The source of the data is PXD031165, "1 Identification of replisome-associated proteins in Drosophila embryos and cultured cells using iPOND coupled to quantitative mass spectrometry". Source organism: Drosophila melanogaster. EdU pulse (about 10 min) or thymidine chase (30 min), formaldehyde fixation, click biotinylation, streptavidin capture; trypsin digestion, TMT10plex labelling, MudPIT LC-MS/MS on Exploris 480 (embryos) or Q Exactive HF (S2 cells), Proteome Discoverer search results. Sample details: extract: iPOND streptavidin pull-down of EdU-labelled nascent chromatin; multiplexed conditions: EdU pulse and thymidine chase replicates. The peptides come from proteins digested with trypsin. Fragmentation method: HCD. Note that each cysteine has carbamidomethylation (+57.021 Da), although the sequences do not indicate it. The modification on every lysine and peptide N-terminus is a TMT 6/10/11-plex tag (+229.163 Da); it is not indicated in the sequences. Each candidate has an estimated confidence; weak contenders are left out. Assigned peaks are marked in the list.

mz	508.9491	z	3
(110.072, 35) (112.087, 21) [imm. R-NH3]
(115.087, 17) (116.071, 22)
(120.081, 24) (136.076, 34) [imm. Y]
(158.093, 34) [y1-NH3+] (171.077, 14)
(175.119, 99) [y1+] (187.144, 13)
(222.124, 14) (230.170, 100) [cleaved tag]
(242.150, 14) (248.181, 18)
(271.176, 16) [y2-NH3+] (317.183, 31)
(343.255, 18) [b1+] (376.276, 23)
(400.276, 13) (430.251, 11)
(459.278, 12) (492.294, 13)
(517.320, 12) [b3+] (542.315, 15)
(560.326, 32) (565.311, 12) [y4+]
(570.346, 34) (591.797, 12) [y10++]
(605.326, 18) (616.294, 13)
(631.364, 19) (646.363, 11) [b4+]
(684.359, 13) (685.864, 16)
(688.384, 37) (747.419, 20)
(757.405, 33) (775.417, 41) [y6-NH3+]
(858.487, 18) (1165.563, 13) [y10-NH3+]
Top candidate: ISSESARNYIR (confidence 0.99)
Chemical formula: C62[13C]4H110N19[15N]O21; Precursor mass error: -0.3 ppm; Matched intensity: 44%; Bonds covered: 5 of 10